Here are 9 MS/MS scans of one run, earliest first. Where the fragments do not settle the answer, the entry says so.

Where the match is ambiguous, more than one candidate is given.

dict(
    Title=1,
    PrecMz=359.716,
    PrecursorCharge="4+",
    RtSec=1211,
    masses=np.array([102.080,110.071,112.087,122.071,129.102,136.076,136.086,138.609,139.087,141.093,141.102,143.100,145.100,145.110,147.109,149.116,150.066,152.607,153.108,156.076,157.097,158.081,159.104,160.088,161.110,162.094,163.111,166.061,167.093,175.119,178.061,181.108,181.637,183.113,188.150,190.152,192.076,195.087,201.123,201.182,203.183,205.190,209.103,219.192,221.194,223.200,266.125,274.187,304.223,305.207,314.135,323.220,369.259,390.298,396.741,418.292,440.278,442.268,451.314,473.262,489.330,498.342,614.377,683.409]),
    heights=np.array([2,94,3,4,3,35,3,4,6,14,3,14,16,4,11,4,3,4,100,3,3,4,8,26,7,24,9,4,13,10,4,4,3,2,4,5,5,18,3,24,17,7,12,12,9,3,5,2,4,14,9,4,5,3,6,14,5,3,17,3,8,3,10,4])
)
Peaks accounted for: [(451.314, "y1 +K(+304.21)"), (614.377, "y2 +Y"), (473.262, "y5 2+ +HGH"), (418.292, "b1 +(+304.21)-I"), (489.330, "b2 +A"), (683.409, "b4 +HG"), (390.298, "a1"), (266.125, "AHG internal"), (110.071, "immonium H"), (136.076, "immonium Y")]
Peptide call: (+304.21)-IAHGHYK(+304.21) selected as M+2
How sure: 70%
Alternatives: something unlisted (30%)
Precursor neutral mass: 1434.835 Da (M+2 peak)

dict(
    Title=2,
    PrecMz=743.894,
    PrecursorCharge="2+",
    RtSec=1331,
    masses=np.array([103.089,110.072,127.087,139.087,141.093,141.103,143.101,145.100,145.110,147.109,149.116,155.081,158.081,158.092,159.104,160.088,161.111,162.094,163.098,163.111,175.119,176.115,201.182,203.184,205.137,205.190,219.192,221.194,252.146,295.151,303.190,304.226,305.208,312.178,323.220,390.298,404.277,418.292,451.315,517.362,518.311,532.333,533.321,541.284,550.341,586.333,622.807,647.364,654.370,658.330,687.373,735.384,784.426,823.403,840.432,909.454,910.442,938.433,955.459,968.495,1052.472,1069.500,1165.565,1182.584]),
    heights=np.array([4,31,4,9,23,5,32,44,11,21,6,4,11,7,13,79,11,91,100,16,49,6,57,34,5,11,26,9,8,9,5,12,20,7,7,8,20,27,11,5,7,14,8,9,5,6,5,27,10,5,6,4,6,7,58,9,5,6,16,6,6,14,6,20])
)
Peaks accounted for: [(175.119, "y1 +R"), (312.178, "y2 +H"), (541.284, "y4 +TQ"), (654.370, "y5 +I"), (840.432, "y7 +GE"), (955.459, "y8 +N(+0.98)"), (1069.500, "y9 +N"), (418.292, "b1 +(+304.21)-L"), (647.364, "b3 +NN(+0.98)"), (158.092, "y1-NH3"), (295.151, "y2-NH3"), (823.403, "y7-NH3"), (938.433, "y8-NH3"), (1052.472, "y9-NH3"), (390.298, "a1"), (735.384, "precursor-NH3 2+"), (110.072, "immonium H")]
Peptide call: (+304.21)-LNN(+0.98)GEITQHR
How sure: 99%
Alternatives: nothing close
Chemical formula: C55[13C]7H103N20[15N]O21 | Explained intensity: 26% | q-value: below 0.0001 | Protein: C4b-binding protein alpha chain (C4BPA, P04003) | Protein's organism: Homo sapiens | Precursor neutral mass: 1485.773 Da | Order not fixed by the main ion series: G4-E5, T7-Q8

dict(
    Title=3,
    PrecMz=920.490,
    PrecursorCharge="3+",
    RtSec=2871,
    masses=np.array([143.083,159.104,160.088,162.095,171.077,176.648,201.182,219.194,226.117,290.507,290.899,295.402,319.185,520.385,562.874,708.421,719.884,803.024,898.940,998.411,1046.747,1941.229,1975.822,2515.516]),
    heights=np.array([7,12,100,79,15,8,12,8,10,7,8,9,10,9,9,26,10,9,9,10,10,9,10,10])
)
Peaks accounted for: [(160.088, "y3 2+ +GSR"), (719.884, "b11 2+")]
Peptide call: (+304.21)-HDGYGSHGPLLPLPSRYRMGSR selected as M+2
How sure: 60%
Alternatives: (+304.21)-PSAVTTTAHLATTRNTSPSLGESR (10%); something unlisted (30%)
The fragments do not clearly separate these candidates.
Precursor neutral mass: 2758.448 Da (M+2 peak)

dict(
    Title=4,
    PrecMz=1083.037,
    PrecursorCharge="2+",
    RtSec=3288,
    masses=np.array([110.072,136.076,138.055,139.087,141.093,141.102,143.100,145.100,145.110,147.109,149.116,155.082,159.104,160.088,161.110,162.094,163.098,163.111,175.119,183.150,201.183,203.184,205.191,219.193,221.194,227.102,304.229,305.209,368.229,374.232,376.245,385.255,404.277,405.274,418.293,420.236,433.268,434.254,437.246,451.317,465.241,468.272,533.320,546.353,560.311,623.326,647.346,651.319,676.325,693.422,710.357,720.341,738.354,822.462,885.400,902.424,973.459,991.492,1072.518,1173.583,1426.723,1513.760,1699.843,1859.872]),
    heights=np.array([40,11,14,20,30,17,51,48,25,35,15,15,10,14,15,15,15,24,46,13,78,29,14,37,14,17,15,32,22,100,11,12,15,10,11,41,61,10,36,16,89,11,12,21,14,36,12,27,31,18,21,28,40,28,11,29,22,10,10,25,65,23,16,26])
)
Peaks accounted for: [(175.119, "y1 +R"), (385.255, "y3 +PI"), (676.325, "y5 +MC(+57.02)"), (902.424, "y7 +PE"), (973.459, "y8 +A"), (1072.518, "y9 +V"), (1173.583, "y10 +T"), (1426.723, "y13 +PGV"), (1513.760, "y14 +S"), (1699.843, "y15 +W"), (465.241, "b1 +(+304.21)-C(+57.02)"), (651.319, "b2 +W"), (738.354, "b3 +S"), (991.492, "b6 +PGV"), (368.229, "y3-NH3"), (885.400, "y7-NH3"), (720.341, "b3-H2O"), (437.246, "a1"), (623.326, "a2"), (710.357, "a3")]
Peptide call: (+304.21)-C(+57.02)WSPGVTVAPEMC(+57.02)PIR selected as M+1
How sure: 99%
Alternatives: nothing close
Chemical formula: C87[13C]7H150N25[15N]O26S3 | Explained intensity: 36% | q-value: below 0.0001 | Protein: Fibrillin-1 (FBN1, P35555) | Protein's organism: Homo sapiens | Precursor neutral mass: 2164.059 Da (M+1 peak) | Order not fixed by the main ion series: P4-V6, P10-E11, M12-C13, P14-I15

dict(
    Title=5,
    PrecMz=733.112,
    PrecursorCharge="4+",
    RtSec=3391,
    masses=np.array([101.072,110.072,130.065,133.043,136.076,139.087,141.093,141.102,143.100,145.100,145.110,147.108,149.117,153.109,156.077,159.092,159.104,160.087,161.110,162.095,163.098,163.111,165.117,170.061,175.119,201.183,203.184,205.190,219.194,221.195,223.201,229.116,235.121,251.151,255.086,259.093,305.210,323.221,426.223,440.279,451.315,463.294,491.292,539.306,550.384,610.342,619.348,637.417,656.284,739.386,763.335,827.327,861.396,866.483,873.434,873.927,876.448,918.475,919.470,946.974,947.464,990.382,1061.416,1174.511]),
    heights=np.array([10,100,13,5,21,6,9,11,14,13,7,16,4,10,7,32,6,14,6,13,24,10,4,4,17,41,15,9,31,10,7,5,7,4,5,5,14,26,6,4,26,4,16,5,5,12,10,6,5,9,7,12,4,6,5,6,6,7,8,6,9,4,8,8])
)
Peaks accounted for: [(451.315, "y1 +K(+304.21)"), (550.384, "y2 +V"), (637.417, "y3 +S"), (866.483, "y5 +ND"), (827.327, "b4"), (990.382, "b5 +Y"), (1061.416, "b6 +A"), (1174.511, "b7 +L"), (656.284, "b8 2+ +H"), (763.335, "b10 2+ +VD"), (861.396, "b12-H2O 2+"), (110.072, "immonium H"), (133.043, "immonium C(cam)"), (136.076, "immonium Y"), (159.092, "immonium W"), (305.210, "cleaved tag")]
Peptide call: (+304.21)-SC(+57.02)C(+57.02)DYALHVDITHWNDSVK(+304.21) selected as M+1
How sure: 98%
Alternatives: nothing close
Chemical formula: C113[13C]14H194N34[15N]2O39S2 | Explained intensity: 35% | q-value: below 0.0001 | Protein: Dihydropyrimidinase-related protein 3 (DPYSL3, Q14195) | Protein's organism: Homo sapiens | Precursor neutral mass: 2928.419 Da (M+1 peak) | Order not fixed by the main ion series: S1-D4, V9-D10, I11-W14, N15-D16

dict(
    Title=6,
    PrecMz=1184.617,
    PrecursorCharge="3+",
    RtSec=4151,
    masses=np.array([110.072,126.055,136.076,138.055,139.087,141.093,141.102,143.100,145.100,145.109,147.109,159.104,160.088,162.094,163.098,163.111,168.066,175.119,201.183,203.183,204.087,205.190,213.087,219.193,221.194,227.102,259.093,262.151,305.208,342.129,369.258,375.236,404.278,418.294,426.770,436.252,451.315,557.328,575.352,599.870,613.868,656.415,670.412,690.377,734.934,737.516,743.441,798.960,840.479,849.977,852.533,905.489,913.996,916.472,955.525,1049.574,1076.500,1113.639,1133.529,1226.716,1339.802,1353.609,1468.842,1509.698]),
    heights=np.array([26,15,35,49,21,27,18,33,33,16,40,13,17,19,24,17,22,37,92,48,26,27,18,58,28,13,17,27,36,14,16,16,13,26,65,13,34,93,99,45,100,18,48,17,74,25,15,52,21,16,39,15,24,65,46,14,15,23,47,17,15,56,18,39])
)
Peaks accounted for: [(175.119, "y1 +R"), (262.151, "y2 +S"), (375.236, "y3 +I"), (575.352, "y5 +SL"), (690.377, "y6 +D"), (916.472, "y8 +PE"), (1076.500, "y9 +C(+57.02)"), (1133.529, "y10 +G"), (1353.609, "y12 +GY"), (1509.698, "y14 +GV"), (737.516, "b1 +(+304.21)-K(+304.21)"), (369.258, "b1 2+"), (852.533, "b2 +D"), (426.770, "b2 2+"), (1113.639, "b4 +FN"), (557.328, "b4 2+"), (1226.716, "b5 +L"), (613.868, "b5 2+"), (1339.802, "b6 +L"), (670.412, "b6 2+"), (1468.842, "b7 +E"), (734.934, "b7 2+"), (798.960, "b8 2+ +Q"), (913.996, "b10 2+ +TE"), (1049.574, "b13 2+ +TLG"), (840.479, "b9-H2O 2+"), (905.489, "b10-NH3 2+"), (955.525, "b11-H2O 2+"), (227.102, "PE internal"), (342.129, "PED internal"), (136.076, "immonium Y")]
Peptide call: (+304.21)-K(+304.21)DFNLLEQTETLGVGYGC(+57.02)PEDSLISR selected as M+2
How sure: 99%
Alternatives: nothing close
Chemical formula: C141[13C]14H249N39[15N]2O51S | Explained intensity: 56% | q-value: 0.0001 | Protein: Laminin subunit alpha-4 (LAMA4, Q16363) | Protein's organism: Homo sapiens | Precursor neutral mass: 3550.829 Da (M+2 peak) | Order not fixed by the main ion series: F3-N4, T9-E10, T11-L12, G15-Y16, P19-E20, S22-L23

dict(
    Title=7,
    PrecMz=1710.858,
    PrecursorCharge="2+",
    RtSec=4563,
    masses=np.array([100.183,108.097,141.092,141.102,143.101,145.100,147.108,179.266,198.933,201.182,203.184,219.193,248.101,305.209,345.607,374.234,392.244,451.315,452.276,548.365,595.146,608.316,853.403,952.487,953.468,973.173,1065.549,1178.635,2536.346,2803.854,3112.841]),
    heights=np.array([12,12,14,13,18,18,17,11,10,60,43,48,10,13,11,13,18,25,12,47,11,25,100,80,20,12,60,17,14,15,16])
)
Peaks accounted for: [(451.315, "y1 +K(+304.21)"), (392.244, "b1 +(+304.21)-S"), (608.316, "b3 +SE"), (853.403, "b5 +MN"), (1065.549, "b7 +VL"), (1178.635, "b8 +I"), (305.209, "cleaved tag")]
Peptide call: (+304.21)-SSEMNVLIPTEGGDFNEFPVPEQFK(+304.21) selected as M+1
How sure: 40%
Alternatives: (+304.21)-SSEMNVLIPTEGGDFN(+0.98)EFPVPEQFK(+304.21) (40%); (+304.21)-SSEMNVLIPTEGGDFNEFPVPEQ(+0.98)FK(+304.21) (5%)
Either deamidation, or the instrument picked a heavier isotope.
Protein: Adenylyl cyclase-associated protein 1 (CAP1, Q01518) | Protein's organism: Homo sapiens | Precursor neutral mass: 3419.701 Da (M+1 peak)

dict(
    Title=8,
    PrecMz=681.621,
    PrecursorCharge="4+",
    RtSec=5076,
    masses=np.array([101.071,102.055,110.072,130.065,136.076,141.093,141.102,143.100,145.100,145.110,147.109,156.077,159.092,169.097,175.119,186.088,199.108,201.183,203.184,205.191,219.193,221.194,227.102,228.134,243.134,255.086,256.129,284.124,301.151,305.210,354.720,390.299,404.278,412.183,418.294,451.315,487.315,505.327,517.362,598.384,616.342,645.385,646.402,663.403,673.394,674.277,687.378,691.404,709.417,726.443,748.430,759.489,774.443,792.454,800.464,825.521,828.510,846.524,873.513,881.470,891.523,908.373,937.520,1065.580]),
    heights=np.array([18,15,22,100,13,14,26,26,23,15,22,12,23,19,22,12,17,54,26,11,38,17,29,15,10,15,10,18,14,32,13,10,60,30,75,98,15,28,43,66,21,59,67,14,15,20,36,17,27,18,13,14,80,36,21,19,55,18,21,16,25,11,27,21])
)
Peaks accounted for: [(451.315, "y1 +K(+304.21)"), (598.384, "y2 +F"), (726.443, "y3 +Q"), (418.294, "b1 +(+304.21)-L"), (505.327, "b2 +S"), (691.404, "b3 +W"), (792.454, "b4 +T"), (891.523, "b5 +V"), (709.417, "y3-NH3"), (487.315, "b2-H2O"), (673.394, "b3-H2O"), (774.443, "b4-H2O"), (873.513, "b5-H2O"), (390.299, "a1"), (284.124, "PEG internal"), (412.183, "PEGQ internal"), (674.277, "PEGQFD internal"), (101.071, "immonium Q"), (102.055, "immonium E"), (159.092, "immonium W"), (305.210, "cleaved tag")]
Peptide call: (+304.21)-LSWTVPEGQFDSFVVQFK(+304.21) selected as M+1
How sure: 98%
Alternatives: nothing close
Chemical formula: C115[13C]14H192N28[15N]2O34 | Explained intensity: 38% | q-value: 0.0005 | Protein: Tenascin-X (TNXB, P22105) | Protein's organism: Homo sapiens | Precursor neutral mass: 2722.455 Da (M+1 peak) | Order not fixed by the main ion series: P6-V15

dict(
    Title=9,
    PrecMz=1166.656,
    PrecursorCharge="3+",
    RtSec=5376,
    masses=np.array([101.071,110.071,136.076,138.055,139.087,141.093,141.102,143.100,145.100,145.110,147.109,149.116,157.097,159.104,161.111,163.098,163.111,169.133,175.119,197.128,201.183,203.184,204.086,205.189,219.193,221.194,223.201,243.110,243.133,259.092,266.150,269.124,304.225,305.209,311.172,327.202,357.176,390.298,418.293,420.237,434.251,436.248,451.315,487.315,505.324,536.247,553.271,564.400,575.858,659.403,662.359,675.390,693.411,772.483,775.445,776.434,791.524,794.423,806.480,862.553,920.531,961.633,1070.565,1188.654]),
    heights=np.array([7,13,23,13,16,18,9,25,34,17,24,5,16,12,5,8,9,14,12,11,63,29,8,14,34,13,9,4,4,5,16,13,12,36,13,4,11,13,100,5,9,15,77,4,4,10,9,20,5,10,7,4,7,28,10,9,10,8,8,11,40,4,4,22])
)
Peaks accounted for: [(451.315, "y1 +K(+304.21)"), (564.400, "y2 +L"), (791.524, "y4 +NL"), (862.553, "y5 +A"), (961.633, "y6 +V"), (418.293, "b1 +(+304.21)-I"), (505.324, "b2 +S"), (693.411, "b4 +TS"), (806.480, "b5 +L"), (920.531, "b6 +N"), (1188.654, "b9 +PGN"), (487.315, "b2-H2O"), (675.390, "b4-H2O"), (390.298, "a1"), (269.124, "NPG internal"), (311.172, "NPV internal"), (553.271, "PVNNQ internal"), (101.071, "immonium Q"), (136.076, "immonium Y"), (305.209, "cleaved tag")]
Peptide call: (+304.21)-ISTSLNPGNPVNNQIFLQEYVANLLK(+304.21) selected as M+3
How sure: 80%
Alternatives: something unlisted (20%)
Precursor neutral mass: 3496.946 Da (M+3 peak)

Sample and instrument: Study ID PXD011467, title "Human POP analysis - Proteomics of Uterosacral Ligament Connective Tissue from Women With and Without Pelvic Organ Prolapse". The sample was sourced from Homo sapiens. Peptides were produced with trypsin as the protease. Acquisition instrument: Q Exactive.